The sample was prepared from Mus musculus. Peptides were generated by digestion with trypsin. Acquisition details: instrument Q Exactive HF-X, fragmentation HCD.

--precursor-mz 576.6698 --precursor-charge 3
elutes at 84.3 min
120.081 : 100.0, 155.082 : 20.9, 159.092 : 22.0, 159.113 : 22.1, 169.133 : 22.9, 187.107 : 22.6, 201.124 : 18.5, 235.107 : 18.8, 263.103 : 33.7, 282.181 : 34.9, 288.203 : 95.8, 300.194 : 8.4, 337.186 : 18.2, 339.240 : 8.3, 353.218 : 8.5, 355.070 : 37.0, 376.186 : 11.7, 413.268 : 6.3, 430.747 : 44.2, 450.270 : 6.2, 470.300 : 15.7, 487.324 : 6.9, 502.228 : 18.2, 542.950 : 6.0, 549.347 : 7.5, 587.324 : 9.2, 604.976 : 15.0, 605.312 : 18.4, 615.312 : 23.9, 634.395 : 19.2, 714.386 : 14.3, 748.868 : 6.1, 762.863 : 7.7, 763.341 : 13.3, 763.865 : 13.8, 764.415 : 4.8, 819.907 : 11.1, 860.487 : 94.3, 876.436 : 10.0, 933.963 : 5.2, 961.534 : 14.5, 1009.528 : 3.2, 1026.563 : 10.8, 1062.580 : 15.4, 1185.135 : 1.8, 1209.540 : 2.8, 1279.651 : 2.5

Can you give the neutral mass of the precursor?
The calculation (m/z − 1.00728) × 3 returns 1726.988 Da.

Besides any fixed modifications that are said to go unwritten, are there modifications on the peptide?
The answer is no.

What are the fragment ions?
487.324,y4
634.395,y5 +F
860.487,y7 +PE
430.747,y7 2+
961.534,y8 +T
1062.580,y9 +T
187.107,b2 +VS
300.194,b3 +L
470.300,b5 +LG
282.181,b3-H2O
159.113,a2
155.082,internal GP
201.124,internal SL
502.228,internal PEFQ
615.312,internal PEFQL
714.386,internal PEFQLV
120.081,immonium F

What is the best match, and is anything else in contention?
* VSLLGPVTTPEFQLVK [99%]

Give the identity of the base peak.
Identity of m/z 120.081: immonium F - the immonium ion of phenylalanine.